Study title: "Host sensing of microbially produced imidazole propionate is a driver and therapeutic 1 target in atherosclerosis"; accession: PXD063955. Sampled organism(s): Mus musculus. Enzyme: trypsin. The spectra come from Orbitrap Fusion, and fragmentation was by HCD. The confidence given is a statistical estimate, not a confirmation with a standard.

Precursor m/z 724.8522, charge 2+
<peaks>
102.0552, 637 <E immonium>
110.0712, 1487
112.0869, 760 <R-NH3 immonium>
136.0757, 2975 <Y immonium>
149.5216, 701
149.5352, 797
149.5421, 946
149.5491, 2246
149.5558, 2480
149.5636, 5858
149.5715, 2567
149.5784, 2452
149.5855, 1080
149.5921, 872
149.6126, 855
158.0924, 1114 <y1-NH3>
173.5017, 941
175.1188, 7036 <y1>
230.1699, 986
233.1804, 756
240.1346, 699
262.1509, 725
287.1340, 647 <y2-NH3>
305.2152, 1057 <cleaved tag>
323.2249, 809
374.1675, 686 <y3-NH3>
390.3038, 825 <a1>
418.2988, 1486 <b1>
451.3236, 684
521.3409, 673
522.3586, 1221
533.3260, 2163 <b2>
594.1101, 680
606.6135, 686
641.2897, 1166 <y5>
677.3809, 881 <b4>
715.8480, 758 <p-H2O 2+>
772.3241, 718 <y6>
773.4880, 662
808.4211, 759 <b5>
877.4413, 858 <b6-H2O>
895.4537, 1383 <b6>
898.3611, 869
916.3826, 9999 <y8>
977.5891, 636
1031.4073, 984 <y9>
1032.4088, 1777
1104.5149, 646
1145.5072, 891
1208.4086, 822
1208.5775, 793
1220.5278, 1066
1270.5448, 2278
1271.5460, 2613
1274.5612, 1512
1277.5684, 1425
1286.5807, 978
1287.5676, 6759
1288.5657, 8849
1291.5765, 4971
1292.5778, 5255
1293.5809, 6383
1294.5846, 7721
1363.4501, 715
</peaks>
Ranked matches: {"[+304.2071]-LDGSMSYSER": "99%"}
PTMs: a TMTpro tag on the N-terminus | Chemical formula: C54[13C]7H98N14[15N]2O22S | Precursor mass error: -2.7 ppm | Explained intensity: 29% | Backbone bonds with an ion: 6 of 9 | Organism: Mus musculus | Order taken from the database: G3-S4, Y7-E9